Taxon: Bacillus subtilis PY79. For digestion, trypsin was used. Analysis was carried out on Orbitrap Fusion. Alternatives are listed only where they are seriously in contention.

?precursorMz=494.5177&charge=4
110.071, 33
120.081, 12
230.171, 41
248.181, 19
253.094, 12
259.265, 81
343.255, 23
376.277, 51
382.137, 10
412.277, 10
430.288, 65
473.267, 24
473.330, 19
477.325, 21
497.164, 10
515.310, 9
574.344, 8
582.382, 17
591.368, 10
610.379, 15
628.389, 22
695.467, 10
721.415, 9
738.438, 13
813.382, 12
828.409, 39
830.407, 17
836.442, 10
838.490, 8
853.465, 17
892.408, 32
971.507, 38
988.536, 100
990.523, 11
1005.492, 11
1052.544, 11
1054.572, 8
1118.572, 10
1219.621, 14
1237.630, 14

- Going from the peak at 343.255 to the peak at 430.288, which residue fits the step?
  The step is 87.033; serine (S) has residue mass 87.032 and matches it.

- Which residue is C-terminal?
  K (lysine).

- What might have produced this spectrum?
  [TMT6plex]-LSPTIDEHDFNTK[TMT6plex]
Estimated confidence: firm

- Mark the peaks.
  immonium H at 110.07 | immonium F at 120.08 | whole tag at 230.17 | int HD at 253.09 | b1 at 343.26 | y1 at 376.28 | int DEH at 382.14 | b2-H2O at 412.28 | b2 at 430.29 | y2 at 477.33 | int DEHD at 497.16 | y3-NH3 at 574.34 | y3 at 591.37 | b4-H2O at 610.38 | b4 at 628.39 | y4-NH3 at 721.42 | y4 at 738.44 | y5-NH3 at 836.44 | b6-H2O at 838.49 | y5 at 853.47 | y6 at 990.52 | b9-H2O at 1219.62 | b9 at 1237.63

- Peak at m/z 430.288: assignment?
  The peak at m/z 430.288 comes from b2, that is, the first 2 residues (LS), charge 1+.